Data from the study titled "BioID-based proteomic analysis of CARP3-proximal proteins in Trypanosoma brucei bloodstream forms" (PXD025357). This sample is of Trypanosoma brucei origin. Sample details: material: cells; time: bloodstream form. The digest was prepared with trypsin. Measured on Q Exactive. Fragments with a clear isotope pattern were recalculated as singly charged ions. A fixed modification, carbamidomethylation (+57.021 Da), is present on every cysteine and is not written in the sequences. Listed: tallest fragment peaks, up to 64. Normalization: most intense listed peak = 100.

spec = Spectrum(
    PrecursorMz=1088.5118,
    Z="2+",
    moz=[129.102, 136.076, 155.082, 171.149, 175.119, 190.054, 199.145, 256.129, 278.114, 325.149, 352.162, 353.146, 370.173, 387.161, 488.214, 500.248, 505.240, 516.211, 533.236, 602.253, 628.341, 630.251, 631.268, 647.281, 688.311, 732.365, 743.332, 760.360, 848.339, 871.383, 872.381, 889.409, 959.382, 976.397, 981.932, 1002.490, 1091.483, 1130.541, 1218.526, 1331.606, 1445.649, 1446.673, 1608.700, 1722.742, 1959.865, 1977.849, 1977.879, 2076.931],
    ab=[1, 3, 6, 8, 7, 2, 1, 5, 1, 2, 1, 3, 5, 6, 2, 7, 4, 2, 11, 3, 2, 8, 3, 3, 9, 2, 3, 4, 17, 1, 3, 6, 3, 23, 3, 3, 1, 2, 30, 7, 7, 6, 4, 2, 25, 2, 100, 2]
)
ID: VVPGTNYNLEIQCGMID[Dehydrated]DR
Probability: 45%
Other candidates: VVPGTNYNLEIQCGMIDD[Dehydrated]R (45%)
Protein: Sodium stibogluconate resistance protein (Tb07.27E10.660, Q57ZF5); Protein positions: 374-392; Neutral mass: 2175.009 Da
Peaks accounted for (best match): {"1977.88": "y17", "1218.53": "y10", "1959.87": "y17-H2O", "976.40": "y8", "848.34": "y7", "533.24": "internal PGTNY", "688.31": "y6", "171.15": "a2", "1445.65": "y12", "1331.61": "y11", "500.25": "y4", "175.12": "y1", "387.16": "y3", "155.08": "internal PG", "370.17": "internal PGTN", "256.13": "internal PGT", "505.24": "internal NYNL", "1608.70": "y13", "647.28": "internal PGTNYN", "959.38": "y8-NH3", "136.08": "imm. Y", "1722.74": "y14", "2076.93": "y18", "278.11": "internal NY", "199.15": "b2"}